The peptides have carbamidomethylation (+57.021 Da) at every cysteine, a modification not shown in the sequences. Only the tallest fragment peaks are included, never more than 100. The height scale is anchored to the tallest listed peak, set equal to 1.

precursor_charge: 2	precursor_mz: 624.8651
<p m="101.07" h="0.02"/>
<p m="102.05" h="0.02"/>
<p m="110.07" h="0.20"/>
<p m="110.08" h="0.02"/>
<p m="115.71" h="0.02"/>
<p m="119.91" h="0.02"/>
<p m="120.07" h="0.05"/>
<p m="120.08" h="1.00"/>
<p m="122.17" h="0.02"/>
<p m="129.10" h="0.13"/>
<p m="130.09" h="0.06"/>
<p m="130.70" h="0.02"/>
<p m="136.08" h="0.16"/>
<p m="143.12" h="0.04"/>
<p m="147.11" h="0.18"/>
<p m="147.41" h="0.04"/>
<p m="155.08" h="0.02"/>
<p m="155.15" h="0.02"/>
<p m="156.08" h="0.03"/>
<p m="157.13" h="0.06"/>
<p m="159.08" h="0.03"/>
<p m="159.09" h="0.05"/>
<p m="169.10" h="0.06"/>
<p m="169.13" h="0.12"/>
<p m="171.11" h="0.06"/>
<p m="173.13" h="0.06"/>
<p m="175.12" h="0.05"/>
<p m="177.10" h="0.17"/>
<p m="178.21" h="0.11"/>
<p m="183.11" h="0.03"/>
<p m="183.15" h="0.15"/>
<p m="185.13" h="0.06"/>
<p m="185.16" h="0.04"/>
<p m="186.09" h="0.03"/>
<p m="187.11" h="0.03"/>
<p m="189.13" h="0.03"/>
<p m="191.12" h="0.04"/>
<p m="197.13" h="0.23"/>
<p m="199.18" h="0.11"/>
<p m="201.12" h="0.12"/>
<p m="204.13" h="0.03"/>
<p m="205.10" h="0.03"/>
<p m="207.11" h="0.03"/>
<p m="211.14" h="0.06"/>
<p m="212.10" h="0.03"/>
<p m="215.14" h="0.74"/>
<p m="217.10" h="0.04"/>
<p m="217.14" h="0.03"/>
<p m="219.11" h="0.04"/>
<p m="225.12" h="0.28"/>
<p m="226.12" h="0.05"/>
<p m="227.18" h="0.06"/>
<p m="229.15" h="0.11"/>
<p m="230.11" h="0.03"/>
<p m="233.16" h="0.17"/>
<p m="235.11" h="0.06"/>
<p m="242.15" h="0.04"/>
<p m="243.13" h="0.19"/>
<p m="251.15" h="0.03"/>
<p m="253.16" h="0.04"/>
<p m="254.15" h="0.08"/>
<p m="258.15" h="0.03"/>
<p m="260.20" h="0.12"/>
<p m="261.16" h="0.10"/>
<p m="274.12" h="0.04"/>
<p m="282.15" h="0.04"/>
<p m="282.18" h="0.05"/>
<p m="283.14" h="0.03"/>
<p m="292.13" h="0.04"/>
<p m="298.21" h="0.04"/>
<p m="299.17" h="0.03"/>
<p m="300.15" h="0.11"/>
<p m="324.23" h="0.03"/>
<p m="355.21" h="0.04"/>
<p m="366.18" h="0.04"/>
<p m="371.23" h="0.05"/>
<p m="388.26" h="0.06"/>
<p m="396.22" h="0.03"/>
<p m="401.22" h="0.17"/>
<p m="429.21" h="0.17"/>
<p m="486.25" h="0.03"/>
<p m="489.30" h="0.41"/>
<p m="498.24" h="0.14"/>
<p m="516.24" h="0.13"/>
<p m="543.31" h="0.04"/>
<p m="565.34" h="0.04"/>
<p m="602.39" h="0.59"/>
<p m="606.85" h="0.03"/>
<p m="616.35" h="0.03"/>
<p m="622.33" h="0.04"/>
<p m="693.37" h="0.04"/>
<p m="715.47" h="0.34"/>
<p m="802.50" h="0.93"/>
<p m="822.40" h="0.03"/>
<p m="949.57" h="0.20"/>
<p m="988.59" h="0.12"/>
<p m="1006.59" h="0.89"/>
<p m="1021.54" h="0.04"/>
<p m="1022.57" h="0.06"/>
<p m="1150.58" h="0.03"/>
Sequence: ELGFSILTQLK, confident
Matched intensity: 69%
Bond coverage: 9 of 10
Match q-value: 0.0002
Cleavage: one end was not made by the enzyme
Stretches of unproven order: E1-L2
Peak labels:
147.11	y1
260.20	y2
388.26	y3
489.30	y4
602.39	y5
715.47	y6
802.50	y7
949.57	y8
1006.59	y9
243.13	b2
300.15	b3
129.10	y1-H2O
130.09	y1-NH3
371.23	y3-NH3
988.59	y9-H2O
225.12	b2-H2O
282.15	b3-H2O
429.21	b4-H2O
516.24	b5-H2O
102.05	a1
215.14	a2
616.35	p-NH3++
143.12	int LG-CO
171.11	int LG
173.13	int SI-CO
177.10	int GF-CO
183.11	int SI-H2O
199.18	int IL-CO
201.12	int SI
205.10	int GF
207.11	int FS-CO
212.10	int TQ-H2O
217.10	int FS-H2O
227.18	int IL
230.11	int TQ
235.11	int FS
242.15	int QL
274.12	int GFS-H2O
292.13	int GFS
101.07	immonium Q
120.08	immonium F

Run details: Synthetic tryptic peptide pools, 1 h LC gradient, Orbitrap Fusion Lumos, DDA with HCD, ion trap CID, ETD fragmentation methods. Sample conditions: run type: standard; material: synthetic tryptic peptide pool. Tandem mass spectra were obtained by HCD. Material: synthetic peptides.